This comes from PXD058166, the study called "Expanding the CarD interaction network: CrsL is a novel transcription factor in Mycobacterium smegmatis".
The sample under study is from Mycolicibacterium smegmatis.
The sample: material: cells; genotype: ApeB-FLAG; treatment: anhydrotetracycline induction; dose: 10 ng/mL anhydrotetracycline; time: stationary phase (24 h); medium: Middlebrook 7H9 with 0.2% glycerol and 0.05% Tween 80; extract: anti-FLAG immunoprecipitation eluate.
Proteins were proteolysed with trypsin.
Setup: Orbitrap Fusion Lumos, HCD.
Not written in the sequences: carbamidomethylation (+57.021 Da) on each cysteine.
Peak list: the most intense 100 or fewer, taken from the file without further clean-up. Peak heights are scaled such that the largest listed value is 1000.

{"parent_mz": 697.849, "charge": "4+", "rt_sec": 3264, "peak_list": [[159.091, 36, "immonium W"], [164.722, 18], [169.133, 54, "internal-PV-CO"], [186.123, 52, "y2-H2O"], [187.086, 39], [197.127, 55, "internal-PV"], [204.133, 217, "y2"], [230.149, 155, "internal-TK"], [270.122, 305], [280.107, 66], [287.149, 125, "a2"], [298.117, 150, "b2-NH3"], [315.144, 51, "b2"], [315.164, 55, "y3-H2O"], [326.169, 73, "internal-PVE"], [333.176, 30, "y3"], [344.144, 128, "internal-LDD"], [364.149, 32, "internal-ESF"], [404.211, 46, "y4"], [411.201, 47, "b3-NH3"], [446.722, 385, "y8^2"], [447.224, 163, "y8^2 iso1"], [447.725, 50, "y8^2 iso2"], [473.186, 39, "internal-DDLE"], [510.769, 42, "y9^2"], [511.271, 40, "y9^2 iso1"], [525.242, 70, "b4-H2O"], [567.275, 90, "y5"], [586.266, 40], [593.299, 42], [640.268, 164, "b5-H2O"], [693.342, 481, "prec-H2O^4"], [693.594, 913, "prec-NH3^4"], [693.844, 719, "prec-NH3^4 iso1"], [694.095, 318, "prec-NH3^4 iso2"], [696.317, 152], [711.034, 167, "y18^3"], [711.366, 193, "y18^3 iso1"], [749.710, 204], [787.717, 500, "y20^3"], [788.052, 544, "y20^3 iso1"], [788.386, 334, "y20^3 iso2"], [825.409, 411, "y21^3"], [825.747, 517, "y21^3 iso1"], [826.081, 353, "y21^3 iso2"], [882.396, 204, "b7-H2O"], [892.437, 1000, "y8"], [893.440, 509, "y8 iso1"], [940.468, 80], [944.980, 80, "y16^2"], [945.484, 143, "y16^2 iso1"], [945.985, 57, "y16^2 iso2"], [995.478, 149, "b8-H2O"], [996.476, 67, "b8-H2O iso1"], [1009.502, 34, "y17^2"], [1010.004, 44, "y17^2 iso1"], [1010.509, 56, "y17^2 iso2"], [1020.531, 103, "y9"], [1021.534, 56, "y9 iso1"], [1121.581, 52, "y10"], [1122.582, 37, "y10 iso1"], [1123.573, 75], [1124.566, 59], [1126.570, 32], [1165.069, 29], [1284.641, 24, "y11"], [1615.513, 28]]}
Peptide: QWLDDLELKESFYTKPVEYAEGK 99%
Modified residues: none
Formula: C129H190N28O41
Calculated mass: 2787.3643 Da
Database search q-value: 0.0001
Protein: Hydrogenase-2, large subunit (hybC, A0QUM7)
Protein positions: 412-434